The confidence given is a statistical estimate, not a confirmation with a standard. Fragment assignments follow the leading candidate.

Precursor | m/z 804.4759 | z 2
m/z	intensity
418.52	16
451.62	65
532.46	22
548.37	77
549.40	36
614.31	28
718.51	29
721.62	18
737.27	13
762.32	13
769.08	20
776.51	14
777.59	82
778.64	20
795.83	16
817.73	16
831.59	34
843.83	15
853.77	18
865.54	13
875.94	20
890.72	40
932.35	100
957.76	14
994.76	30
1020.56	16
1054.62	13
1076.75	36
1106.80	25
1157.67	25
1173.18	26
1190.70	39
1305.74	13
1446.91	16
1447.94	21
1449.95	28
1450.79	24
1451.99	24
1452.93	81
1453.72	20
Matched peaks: 451.62 -> y1 +K[TMTpro]; 614.31 -> y2 +Y; 777.59 -> y3 +Y; 890.72 -> y4 +I; 1076.75 -> y5 +W; 1190.70 -> y6 +N; 418.52 -> b1 +[TMTpro]-L; 532.46 -> b2 +N; 718.51 -> b3 +W; 831.59 -> b4 +I; 994.76 -> b5 +Y; 1157.67 -> b6 +Y; 795.83 -> precursor-H2O 2+; 778.64 -> y3 13C
Top candidate: [TMTpro]-LNWIYYK[TMTpro] - confident, 99%
Error: +0.2 ppm | Explained intensity: 41% | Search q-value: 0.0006 | From protein: Retinoschisin (Rs1, Q9Z1L4) | Position in protein: 161-167 | Organism: Mus musculus | Neutral mass: 1606.937 Da

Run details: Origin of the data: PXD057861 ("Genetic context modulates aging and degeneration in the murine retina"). Organism of origin: Mus musculus. Sample conditions: material: retina; mixed conditions: nine mouse strains at 4, 12 and 18 months, both sexes, plus pooled carrier channel. Enzyme: trypsin. Fragmentation was carried out by CID, with Orbitrap Eclipse as the instrument. MS2 resolution: low (0.5 m/z tolerance).